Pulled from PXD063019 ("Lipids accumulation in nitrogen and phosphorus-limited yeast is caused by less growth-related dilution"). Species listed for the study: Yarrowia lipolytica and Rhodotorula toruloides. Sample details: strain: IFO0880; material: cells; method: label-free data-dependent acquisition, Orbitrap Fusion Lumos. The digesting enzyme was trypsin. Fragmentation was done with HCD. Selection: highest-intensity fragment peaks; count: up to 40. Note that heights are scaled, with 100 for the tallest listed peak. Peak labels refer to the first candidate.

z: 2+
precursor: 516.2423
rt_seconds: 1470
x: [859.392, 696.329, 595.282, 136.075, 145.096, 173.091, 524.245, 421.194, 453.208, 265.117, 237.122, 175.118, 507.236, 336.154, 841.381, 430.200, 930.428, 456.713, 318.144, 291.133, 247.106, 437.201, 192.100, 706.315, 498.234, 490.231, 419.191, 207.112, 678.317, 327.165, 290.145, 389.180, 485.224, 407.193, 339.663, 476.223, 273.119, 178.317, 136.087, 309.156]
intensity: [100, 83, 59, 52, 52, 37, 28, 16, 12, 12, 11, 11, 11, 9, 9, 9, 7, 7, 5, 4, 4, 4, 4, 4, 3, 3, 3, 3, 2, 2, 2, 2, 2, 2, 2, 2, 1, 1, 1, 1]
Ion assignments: y1 at 175.118 | y2 at 290.145 | y3 at 453.208 | y4 at 524.245 | y5 at 595.282 | y6 at 696.329 | y7 at 859.392 | y7^2 at 430.200 | y8 at 930.428 | b2 at 173.091 | b3 at 336.154 | b4 at 437.201 | y2-NH3 at 273.119 | y6-H2O at 678.317 | y6-H2O^2 at 339.663 | y7-H2O at 841.381 | y7-H2O^2 at 421.194 | y8-H2O^2 at 456.713 | b3-H2O at 318.144 | b4-H2O at 419.191 | b5-H2O at 490.231 | a2 at 145.096 | p-H2O^2 at 507.236 | internal YT-CO at 237.122 | internal YT-H2O at 247.106 | internal YT at 265.117 | internal AYTA at 407.193 | imm(Y) at 136.075
What it could be:
1. TAYTAAYDR 99%
Modified residues: none
Precursor mass error: -1.9 ppm
Bonds covered: 8 of 8
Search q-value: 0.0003
Order not shown by the fragments: none